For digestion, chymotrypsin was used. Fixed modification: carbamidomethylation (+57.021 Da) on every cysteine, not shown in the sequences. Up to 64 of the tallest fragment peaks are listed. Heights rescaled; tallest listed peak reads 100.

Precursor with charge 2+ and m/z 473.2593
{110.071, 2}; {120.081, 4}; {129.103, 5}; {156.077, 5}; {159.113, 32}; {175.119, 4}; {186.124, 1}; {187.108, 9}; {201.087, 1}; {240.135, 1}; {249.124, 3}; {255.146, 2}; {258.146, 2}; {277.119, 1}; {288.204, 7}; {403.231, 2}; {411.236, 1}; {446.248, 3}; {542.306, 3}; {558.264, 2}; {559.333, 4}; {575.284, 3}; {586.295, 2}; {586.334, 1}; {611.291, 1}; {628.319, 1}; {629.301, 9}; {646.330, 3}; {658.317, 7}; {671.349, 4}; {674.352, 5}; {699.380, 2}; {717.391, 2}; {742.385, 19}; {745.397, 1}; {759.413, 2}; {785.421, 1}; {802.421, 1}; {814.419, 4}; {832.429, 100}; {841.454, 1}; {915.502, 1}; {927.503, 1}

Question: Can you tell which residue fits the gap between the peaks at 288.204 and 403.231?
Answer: For a gap of 115.027, the match is aspartate (D), with residue mass 115.027.

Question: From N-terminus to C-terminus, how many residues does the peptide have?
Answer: Residues: 8.

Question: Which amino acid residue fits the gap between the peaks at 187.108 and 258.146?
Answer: The gap is 71.038, which matches alanine (A), residue mass 71.037.

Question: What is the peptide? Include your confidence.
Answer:
#1 SVAERDRL [99%]

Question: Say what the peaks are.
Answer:
288.20  y2 +RL
403.23  y3 +D
559.33  y4 +R
759.41  y6 +AE
187.11  b2 +SV
258.15  b3 +A
658.32  b6 +ERD
814.42  b7 +R
542.31  y4-NH3
671.35  y5-NH3
742.39  y6-NH3
841.45  y7-NH3
240.14  b3-H2O
159.11  a2